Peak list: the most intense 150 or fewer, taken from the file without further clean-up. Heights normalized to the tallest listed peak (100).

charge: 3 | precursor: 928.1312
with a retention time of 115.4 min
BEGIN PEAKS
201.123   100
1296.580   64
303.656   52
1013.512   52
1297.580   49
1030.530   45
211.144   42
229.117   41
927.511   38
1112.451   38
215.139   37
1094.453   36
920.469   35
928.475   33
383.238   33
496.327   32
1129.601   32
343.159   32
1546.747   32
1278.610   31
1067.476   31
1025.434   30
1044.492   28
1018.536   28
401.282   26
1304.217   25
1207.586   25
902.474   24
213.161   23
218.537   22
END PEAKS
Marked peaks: 383.238 y3 +HVK, 496.327 y4 +I, 902.474 y7 +ENY, 1030.530 y8 +Q, 1129.601 y9 +V, 1018.536 y17++, 1025.434 b8, 1112.451 b9 +S, 1296.580 b11 +IA, 1013.512 y8-NH3, 1094.453 b9-H2O, 201.123 int SI, 211.144 int PL, 229.117 int DL, 1297.580 b11 M+1
Peptide matches:
* SDLFFHDYSIAPLFVQENYIHVK - 0.90
Molecular formula: C133H188N30O36; Theoretical neutral mass: 2781.3803 Da; Mass error: -3.0 ppm; Share of listed intensity explained: 58%; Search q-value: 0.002; Source protein: Replication factor C subunit 1 (RFC1, P35251); Observed mass: 2781.372 Da

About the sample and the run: Species in the dataset: Caenorhabditis elegans and Homo sapiens. The proteins were cleaved with trypsin. Precursors were fragmented using HCD; instrument: Q Exactive HF.